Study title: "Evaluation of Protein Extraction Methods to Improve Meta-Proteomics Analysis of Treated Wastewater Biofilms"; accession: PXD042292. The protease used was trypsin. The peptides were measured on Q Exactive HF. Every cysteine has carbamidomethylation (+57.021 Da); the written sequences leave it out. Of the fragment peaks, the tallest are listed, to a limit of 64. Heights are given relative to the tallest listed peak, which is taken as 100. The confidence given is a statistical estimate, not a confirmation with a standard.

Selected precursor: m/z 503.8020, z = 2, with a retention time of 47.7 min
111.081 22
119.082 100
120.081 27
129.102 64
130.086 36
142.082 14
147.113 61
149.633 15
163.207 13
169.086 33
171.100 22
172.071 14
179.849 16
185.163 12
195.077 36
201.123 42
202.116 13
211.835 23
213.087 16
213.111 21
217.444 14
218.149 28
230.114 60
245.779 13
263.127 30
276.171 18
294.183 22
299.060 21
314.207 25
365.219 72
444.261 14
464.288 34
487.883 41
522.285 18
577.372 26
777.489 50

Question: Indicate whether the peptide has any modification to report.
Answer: Modifications to report: none.

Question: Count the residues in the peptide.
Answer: 9 residues.

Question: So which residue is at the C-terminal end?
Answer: Residue: lysine (K).

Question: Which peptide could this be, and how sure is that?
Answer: TQTVLVFAK (near certain, 99%)

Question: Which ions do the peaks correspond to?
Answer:
120.081: imm(F)
129.102: y1-H2O
130.086: y1-NH3
147.113: y1
201.123: y2-NH3
202.116: a2
213.087: b2-NH3
218.149: y2
230.114: b2
314.207: int TVL
365.219: y3
464.288: y4
577.372: y5
777.489: y7

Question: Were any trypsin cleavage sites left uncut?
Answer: No.

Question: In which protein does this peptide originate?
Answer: Large ribosomal subunit protein uL1 (rplA, Q830Q6, Enterococcus faecalis), residues 72 to 80.